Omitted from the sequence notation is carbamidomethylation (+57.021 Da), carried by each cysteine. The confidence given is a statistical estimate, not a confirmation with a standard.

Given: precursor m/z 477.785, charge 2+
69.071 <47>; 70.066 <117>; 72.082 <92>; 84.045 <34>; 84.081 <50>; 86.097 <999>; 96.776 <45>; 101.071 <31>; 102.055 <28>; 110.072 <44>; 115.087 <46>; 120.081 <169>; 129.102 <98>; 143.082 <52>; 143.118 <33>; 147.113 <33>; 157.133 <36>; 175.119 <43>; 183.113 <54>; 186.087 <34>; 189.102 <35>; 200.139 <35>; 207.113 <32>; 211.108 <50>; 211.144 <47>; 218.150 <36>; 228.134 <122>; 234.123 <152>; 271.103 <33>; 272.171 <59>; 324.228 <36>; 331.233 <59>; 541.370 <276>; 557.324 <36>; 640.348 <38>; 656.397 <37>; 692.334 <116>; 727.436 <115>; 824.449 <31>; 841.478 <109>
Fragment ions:
imm. P 70.07
imm. K-NH3 84.08
imm. L/I 86.10
y1-H2O 129.10
y1 147.11
internal NA 186.09
a2 200.14
b2-NH3 211.11
internal PL 211.14
y2 218.15
b2 228.13
internal PLL 324.23
y3 331.23
y5 541.37
y6 656.40
y7 727.44
y8-NH3 824.45
y8 841.48
Sequences that fit:
1. INADPLLAK [almost certain]
Monoisotopic mass: 953.5546 Da | Matched intensity: 65% | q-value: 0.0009 | Precursor neutral mass: 953.555 Da | Specificity: one end was not made by the enzyme

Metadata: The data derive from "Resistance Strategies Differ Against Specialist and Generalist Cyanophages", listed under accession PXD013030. Conditions of this sample: organism: Synechococcus; treatment: cyanophage infection. The proteins underwent trypsin digestion. Data were collected with HCD fragmentation on Q Exactive.